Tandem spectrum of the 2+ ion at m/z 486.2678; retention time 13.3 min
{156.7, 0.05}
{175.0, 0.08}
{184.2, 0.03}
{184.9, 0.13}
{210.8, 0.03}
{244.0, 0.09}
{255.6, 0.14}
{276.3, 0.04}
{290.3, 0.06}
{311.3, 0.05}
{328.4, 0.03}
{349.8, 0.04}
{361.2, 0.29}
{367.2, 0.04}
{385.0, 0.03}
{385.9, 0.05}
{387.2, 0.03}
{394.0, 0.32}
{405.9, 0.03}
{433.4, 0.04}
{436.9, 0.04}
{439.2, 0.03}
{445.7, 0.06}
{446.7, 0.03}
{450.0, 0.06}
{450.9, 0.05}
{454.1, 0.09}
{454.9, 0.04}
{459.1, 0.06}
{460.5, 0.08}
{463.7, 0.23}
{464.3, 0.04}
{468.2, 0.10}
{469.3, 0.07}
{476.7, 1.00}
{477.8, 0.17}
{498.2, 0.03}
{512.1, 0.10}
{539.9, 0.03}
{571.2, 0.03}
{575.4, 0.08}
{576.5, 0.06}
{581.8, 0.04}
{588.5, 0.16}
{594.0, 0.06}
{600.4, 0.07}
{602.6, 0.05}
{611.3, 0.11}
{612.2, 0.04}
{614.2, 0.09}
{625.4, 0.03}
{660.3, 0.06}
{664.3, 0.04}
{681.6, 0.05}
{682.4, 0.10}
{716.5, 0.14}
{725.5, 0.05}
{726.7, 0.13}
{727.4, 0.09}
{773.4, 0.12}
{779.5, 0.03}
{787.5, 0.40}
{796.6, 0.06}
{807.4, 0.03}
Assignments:
175.0: y1
290.3: y2
361.2: y3
460.5: y4
588.5: y5
716.5: y6
787.5: y7
394.0: y7++
184.9: b2
512.1: b5
611.3: b6
682.4: b7
367.2: b4-NH3
664.3: b7-H2O
779.5: b8-H2O
612.2: b6 M+1
Peptide call: ALAQQVADR (99%)
Precursor error: +1.5 ppm
Share of listed intensity explained: 35%
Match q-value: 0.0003
Measured neutral mass: 970.521 Da
Order not fixed by the main ion series: A1-L2

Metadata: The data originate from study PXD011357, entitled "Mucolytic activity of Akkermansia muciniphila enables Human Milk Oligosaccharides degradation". Sampled organism(s): Akkermansia muciniphila ATCC BAA-835. Sample details: strain: Muc T (ATCC BAA-835); material: cells; genotype: wild type; medium: basal medium with 0.5% purified mucin; time: 15 h. Proteins were cut into peptides with trypsin. The mass spectrometer used was LTQ Orbitrap, with CID as the fragmentation method. Expect fragment mass errors of up to 0.5 m/z.